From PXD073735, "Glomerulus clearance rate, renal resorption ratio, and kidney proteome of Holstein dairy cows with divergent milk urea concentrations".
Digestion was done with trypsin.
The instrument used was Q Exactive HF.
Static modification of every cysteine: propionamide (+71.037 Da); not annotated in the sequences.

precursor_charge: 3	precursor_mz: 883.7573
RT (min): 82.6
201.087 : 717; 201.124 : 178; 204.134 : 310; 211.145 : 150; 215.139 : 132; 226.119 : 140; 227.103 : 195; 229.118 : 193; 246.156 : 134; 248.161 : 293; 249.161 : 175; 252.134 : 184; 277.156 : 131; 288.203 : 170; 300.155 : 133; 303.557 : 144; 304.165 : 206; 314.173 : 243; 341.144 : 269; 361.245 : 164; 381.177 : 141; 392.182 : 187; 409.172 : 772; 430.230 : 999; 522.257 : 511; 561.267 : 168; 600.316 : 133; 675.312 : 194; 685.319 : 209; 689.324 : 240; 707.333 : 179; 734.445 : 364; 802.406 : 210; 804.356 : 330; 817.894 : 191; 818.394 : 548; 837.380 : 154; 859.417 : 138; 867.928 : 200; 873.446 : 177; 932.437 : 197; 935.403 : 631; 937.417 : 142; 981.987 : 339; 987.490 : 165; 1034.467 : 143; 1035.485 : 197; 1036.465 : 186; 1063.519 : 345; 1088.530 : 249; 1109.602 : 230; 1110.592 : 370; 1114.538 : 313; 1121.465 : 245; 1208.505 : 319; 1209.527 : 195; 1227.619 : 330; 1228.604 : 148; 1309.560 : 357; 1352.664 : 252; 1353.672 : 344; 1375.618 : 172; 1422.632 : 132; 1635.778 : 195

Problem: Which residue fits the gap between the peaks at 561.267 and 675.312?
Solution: The residue mass of asparagine (N) is 114.043, which matches the gap of 114.045.

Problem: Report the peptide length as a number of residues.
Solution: 24 residues long.

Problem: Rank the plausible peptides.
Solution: {"LDKPSGNSVSEIITSWMENMPEGK": "confident"}

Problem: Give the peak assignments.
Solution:
- 201.124: a2
- 204.134: y2
- 229.118: b2
- 430.230: y4
- 561.267: y5
- 675.312: y6
- 804.356: y7
- 935.403: y8
- 1114.538: b11
- 1121.465: y9
- 1208.505: y10
- 1227.619: b12
- 1309.560: y11
- 1422.632: y12